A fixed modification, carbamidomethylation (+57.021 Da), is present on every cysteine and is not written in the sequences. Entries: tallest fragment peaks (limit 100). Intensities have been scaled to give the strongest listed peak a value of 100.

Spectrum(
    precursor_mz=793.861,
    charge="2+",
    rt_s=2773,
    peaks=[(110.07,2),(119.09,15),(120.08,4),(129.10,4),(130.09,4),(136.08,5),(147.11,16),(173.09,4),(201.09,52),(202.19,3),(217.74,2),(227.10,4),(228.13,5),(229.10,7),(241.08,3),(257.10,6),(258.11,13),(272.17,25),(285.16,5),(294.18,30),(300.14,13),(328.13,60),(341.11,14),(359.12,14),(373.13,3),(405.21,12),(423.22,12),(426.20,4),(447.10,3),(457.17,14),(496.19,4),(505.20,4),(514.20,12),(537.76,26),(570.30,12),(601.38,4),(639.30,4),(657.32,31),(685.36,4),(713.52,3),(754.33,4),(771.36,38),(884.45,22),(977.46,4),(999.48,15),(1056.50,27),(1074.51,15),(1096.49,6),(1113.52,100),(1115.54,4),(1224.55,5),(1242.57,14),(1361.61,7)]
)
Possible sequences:
#1 CLAEGGDLNSFEFK [secure]
PTMs: only the fixed ones | Monoisotopic mass: 1585.7083 Da | Protein's organism: Homo sapiens | Precursor neutral mass: 1585.707 Da
Fragment ions: y1 +K at 147.11 | y2 +F at 294.18 | y3 +E at 423.22 | y4 +F at 570.30 | y5 +S at 657.32 | y6 +N at 771.36 | y7 +L at 884.45 | y8 +D at 999.48 | y9 +G at 1056.50 | y10 +G at 1113.52 | y11 +E at 1242.57 | y1-H2O at 129.10 | y1-NH3 at 130.09 | y3-H2O at 405.21 | y6-NH3 at 754.33 | y10-NH3 at 1096.49 | y11-H2O at 1224.55 | internal-AE-CO at 173.09 | internal-AE at 201.09 | internal-LN at 228.13 | internal-AEG at 258.11 | internal-EGGD at 359.12 | imm(F) at 120.08

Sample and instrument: Sample species: Homo sapiens. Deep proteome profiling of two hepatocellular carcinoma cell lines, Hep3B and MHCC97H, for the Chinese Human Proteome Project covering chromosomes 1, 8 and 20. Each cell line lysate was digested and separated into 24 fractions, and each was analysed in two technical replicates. Fragmentation by HCD.